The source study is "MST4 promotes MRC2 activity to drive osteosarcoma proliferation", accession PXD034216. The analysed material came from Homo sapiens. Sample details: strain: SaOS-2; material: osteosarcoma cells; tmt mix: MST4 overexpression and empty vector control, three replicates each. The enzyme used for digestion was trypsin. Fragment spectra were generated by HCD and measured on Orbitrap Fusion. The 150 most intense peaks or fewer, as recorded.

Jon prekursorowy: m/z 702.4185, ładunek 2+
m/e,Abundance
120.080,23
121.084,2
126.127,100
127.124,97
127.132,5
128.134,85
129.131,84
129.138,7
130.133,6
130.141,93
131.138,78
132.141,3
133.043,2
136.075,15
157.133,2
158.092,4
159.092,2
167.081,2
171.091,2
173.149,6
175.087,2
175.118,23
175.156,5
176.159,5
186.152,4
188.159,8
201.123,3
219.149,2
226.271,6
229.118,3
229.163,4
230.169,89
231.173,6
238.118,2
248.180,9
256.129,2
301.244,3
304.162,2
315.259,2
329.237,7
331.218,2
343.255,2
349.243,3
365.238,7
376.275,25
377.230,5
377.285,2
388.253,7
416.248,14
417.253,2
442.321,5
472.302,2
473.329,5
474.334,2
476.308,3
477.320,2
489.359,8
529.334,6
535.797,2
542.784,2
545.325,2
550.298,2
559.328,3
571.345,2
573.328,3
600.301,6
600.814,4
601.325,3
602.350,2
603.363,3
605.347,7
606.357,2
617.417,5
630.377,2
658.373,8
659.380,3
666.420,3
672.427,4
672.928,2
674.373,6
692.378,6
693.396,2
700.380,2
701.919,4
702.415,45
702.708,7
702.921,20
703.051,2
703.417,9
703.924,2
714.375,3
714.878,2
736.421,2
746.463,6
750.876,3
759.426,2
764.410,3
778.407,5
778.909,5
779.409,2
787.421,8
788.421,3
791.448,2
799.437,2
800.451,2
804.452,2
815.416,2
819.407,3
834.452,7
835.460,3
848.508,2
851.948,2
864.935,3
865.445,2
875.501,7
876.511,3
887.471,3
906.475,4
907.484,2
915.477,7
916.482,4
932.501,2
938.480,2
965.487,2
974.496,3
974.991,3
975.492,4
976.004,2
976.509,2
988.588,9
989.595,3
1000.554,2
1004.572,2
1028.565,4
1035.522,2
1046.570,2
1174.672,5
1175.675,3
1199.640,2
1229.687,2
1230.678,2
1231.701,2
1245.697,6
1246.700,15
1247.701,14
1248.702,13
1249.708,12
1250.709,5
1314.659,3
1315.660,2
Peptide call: [TMT6plex]-WLEEQLK[TMT6plex]
ID confidence: 99%
Mods: a TMT 6/10/11-plex tag on the N-terminus and a TMT 6/10/11-plex tag on K7
Chemical formula: C60[13C]8H108N12[15N]2O17
Calculated monoisotopic mass: 1402.8226 Da
Precursor mass error: -0.1 ppm
Share of listed intensity explained: 66%
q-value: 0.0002
Protein match: Golgin subfamily A member 3 (GOLGA3, Q08378)
Position in protein: 157-163
Neutral mass: 1402.822 Da
Order not fixed by the main ion series: none
Peak assignments:
126.127	reporter ion
127.124	reporter ion
127.132	reporter ion
128.134	reporter ion
129.131	reporter ion
129.138	reporter ion
130.133	reporter ion
130.141	reporter ion
131.138	reporter ion
132.141	reporter ion isotope
159.092	imm(W)
230.169	cleaved tag
231.173	cleaved tag isotope
376.275	y_1
388.253	a_1
416.248	b_1
417.253	b_1 isotope
489.359	y_2
529.334	b_2
617.417	y_3
630.377	a_3
658.373	b_3
659.380	b_3 isotope
702.415	parent 2+
702.921	parent 2+ isotope
703.417	parent 2+ 2nd isotope
703.924	parent 2+ 3rd isotope
746.463	y_4
759.426	a_4
787.421	b_4
788.421	b_4 isotope
875.501	y_5
876.511	y_5 isotope
915.477	b_5
916.482	b_5 isotope
988.588	y_6
989.595	y_6 isotope
1028.565	b_6